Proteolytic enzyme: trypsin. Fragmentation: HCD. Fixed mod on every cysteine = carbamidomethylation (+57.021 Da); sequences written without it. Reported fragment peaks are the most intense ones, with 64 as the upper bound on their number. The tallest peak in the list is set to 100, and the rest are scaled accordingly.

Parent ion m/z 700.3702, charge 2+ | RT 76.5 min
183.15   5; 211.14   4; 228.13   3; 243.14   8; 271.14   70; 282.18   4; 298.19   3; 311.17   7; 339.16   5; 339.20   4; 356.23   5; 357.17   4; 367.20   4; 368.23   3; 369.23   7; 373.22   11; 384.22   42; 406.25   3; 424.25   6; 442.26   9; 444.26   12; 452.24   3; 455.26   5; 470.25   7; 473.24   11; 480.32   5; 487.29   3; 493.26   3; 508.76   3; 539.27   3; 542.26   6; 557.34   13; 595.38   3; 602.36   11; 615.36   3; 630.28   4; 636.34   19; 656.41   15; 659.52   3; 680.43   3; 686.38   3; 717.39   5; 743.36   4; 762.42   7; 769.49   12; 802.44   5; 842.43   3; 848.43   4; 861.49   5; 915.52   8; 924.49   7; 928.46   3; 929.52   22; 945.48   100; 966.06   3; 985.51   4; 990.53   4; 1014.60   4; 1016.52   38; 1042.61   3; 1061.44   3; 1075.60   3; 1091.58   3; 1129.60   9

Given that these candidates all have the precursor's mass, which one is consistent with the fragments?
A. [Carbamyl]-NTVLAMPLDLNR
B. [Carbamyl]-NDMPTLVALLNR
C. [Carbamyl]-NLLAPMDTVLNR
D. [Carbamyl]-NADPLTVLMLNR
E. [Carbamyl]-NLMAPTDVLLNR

Answer: C
Matched b and y fragment ions: 0 for A, 0 for B, 11 for C, 1 for D and 2 for E.

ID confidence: 99%
Peak assignments: 228.13 internal LN, 243.14 a2, 271.14 b2, 282.18 internal LAP, 356.23 a3, 367.20 b3-NH3, 384.22 b3, 455.26 b4, 473.24 y8 2+, 508.76 y9 2+, 602.36 y5, 717.39 y6, 848.43 y7, 928.46 y8-NH3, 945.48 y8, 1016.52 y9, 1129.60 y10